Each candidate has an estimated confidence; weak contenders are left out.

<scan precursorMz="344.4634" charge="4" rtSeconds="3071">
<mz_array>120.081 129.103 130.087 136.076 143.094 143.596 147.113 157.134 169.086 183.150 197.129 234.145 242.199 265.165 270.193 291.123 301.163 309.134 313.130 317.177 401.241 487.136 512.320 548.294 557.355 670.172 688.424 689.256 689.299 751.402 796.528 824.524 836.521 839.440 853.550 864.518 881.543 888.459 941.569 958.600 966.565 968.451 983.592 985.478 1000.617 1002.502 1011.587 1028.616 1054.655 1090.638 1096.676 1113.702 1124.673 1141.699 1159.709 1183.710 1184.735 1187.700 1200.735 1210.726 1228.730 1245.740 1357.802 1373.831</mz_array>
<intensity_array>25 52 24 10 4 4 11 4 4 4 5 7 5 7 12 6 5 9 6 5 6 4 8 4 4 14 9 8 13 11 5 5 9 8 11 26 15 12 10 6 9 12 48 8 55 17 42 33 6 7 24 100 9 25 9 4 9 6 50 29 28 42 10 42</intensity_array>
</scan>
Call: RLLERRGFLSK
Estimated probability: 99%
Modifications: none | Elemental formula: C61H107N21O15 | Calculated mass: 1373.8256 Da | Explained intensity: 57% | Taxon: Homo sapiens | Precursor neutral mass: 1373.824 Da | Order not shown by the fragments: R1-L2, L3-E4
Marked peaks:
m/z 1113.702: a9
m/z 1000.617: a8
m/z 129.103: y1-H2O
m/z 1200.735: y10-H2O
m/z 1011.587: b8-NH3
m/z 1028.616: b8
m/z 1210.726: b10-H2O
m/z 1228.730: b10
m/z 864.518: b7-NH3
m/z 120.081: immonium F
m/z 1141.699: b9
m/z 130.087: y1-NH3
m/z 881.543: b7
m/z 270.193: b2
m/z 853.550: a7
m/z 147.113: y1
m/z 1124.673: b9-NH3
m/z 512.320: b4
m/z 234.145: y2
m/z 824.524: b6
m/z 796.528: a6
m/z 242.199: a2

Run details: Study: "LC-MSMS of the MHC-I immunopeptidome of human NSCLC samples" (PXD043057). The sample under study is from Homo sapiens. Experimental condition: material: lung tumor tissue; clinical group: non-small cell lung carcinoma; extract: MHC class I immunoprecipitation (W6/32), eluted peptides. The peptides under study were measured in the absence of a protease digestion step. Spectra from orbitrap.